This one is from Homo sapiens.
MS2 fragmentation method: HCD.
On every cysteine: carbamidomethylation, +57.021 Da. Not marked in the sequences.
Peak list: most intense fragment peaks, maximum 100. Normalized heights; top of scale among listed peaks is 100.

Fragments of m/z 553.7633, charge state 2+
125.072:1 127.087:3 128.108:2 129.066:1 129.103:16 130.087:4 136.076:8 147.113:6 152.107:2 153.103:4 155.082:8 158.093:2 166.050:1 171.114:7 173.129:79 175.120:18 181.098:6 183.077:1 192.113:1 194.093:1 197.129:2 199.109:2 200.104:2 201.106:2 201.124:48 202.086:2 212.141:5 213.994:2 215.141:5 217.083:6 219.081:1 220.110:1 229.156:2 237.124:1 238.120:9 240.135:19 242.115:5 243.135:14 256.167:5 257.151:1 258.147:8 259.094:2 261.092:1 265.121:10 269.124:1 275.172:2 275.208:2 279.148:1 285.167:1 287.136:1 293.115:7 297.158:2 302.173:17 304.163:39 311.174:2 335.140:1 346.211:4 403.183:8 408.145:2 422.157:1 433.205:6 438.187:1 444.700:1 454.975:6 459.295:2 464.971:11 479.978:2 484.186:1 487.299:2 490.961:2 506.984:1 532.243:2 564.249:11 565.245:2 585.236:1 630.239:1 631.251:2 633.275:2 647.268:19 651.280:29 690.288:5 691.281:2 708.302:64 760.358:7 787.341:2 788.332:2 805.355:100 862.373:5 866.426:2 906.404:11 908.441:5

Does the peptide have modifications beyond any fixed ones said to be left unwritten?
None.

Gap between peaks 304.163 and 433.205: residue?
The observed gap, 129.042, agrees with the residue mass of glutamate (E), 129.043.

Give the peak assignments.
  805.355 y7
  173.129 a2
  708.302 y6
  201.124 b2
  304.163 y2
  651.280 y5
  175.120 y1
  302.173 b3
  564.249 y4
  906.404 y8
  403.183 y7 2+
  155.082 internal-PG
  171.114 internal-TP-CO
  433.205 y3
  181.098 internal-TP-H2O
  242.115 internal-PGS
  690.288 y6-H2O
  215.141 internal-LT
  127.087 internal-PG-CO
  788.332 y7-NH3
  633.275 y5-H2O
  197.129 internal-LT-H2O
  787.341 y7-H2O
  199.109 internal-TP
  691.281 y6-NH3
  259.094 internal-EE
  158.093 y1-NH3
  444.700 y8-H2O 2+
  261.092 internal-ME
  287.136 y2-NH3
  219.081 internal-SM

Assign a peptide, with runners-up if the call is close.
SLTPGSMEER, 99%

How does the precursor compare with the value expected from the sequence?
A theoretical m/z of 553.7610 puts the error at +4.2 ppm.

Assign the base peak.
Ion: y7. m/z: 805.355. Corresponds to the last 7 residues (PGSMEER), charge 1+.

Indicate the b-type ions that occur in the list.
b2 and b3.